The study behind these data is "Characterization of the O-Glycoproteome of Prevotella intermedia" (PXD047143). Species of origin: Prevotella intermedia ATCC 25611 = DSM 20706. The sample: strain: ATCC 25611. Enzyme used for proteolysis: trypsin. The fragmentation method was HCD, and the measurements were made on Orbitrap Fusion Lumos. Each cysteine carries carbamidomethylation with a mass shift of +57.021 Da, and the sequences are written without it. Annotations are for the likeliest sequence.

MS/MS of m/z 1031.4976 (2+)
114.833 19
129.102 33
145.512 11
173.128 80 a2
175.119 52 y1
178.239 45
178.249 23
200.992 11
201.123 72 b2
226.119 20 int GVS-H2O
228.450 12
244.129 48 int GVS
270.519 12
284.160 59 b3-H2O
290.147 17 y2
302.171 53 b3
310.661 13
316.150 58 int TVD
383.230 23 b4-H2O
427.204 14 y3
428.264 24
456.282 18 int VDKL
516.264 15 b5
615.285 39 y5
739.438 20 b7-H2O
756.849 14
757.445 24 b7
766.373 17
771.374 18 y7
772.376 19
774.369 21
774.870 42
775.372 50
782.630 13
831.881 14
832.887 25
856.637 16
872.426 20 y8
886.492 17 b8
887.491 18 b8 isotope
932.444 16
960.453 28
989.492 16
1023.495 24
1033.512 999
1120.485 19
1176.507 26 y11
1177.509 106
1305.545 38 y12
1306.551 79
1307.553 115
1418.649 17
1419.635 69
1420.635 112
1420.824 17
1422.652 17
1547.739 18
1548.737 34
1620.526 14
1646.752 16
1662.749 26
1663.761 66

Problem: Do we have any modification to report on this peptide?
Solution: No.

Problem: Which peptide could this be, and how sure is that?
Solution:
#1 TVTVDKLEGCSTGVSTHDR, 0.99

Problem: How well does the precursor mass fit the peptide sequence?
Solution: Error in ppm: +0.5 (calculated m/z 1031.4971).

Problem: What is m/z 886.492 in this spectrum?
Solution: The ion b8 gives the peak at m/z 886.492; it corresponds to the first 8 residues (TVTVDKLE), charge 1+.